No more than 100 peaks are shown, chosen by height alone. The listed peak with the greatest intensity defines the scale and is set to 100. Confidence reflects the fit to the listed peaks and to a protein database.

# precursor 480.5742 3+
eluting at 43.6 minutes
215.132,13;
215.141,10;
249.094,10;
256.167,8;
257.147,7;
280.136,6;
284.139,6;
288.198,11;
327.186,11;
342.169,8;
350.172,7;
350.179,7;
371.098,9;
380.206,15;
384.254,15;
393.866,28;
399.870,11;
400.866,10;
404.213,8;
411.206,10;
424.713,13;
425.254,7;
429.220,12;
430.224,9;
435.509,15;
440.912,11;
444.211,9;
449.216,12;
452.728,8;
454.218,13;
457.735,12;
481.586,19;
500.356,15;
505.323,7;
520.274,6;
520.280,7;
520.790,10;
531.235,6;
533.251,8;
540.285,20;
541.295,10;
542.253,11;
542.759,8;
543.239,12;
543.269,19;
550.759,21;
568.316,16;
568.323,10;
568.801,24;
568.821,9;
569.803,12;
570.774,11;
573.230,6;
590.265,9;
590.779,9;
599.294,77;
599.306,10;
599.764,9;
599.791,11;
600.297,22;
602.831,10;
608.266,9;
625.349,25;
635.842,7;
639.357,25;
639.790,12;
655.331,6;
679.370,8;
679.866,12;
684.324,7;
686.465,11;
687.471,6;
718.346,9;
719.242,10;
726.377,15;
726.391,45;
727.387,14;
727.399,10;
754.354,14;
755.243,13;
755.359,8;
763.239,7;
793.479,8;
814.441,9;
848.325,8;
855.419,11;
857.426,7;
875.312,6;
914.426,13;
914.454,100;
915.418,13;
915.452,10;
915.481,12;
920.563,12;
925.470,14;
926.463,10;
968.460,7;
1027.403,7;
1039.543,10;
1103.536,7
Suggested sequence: LEPWGMSVDHLR
Confidence: 99%
Modified residues: none | Calculated monoisotopic mass: 1438.7027 Da | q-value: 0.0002 | Protein: UBC core domain-containing protein (NEF87_003384, A0ABY6HXC4) | Protein positions: 29-40 | Species: Candidatus Lokiarchaeum | Neutral mass: 1438.701 Da
Explained peaks: 215.141 [a_2], 288.198 [y_2], 425.254 [y_3], 429.220 [y_7(2+)], 449.216 [y_8-NH3(2+)], 457.735 [y_8(2+)], 540.285 [y_4], 542.253 [y_9-NH3(2+)], 542.759 [y_9-NH3(2+) iso1], 550.759 [y_9(2+)], 590.779 [y_10-NH3(2+)], 599.294 [y_10(2+)], 599.791 [y_10(2+) iso1], 639.357 [y_5], 726.391 [y_6], 727.399 [y_6 iso1], 857.426 [y_7], 914.454 [y_8], 915.452 [y_8 iso1]

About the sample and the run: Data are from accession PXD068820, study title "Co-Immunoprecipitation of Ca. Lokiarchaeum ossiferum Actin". Organism: Candidatus Lokiarchaeum ossiferum. Conditions of this sample: material: formaldehyde-crosslinked cell lysate; treatment: anti-Lokiactin antibody pull-down; extract: immunoprecipitation, on-bead digest. The enzyme used for digestion was trypsin. The instrument was timsTOF HT.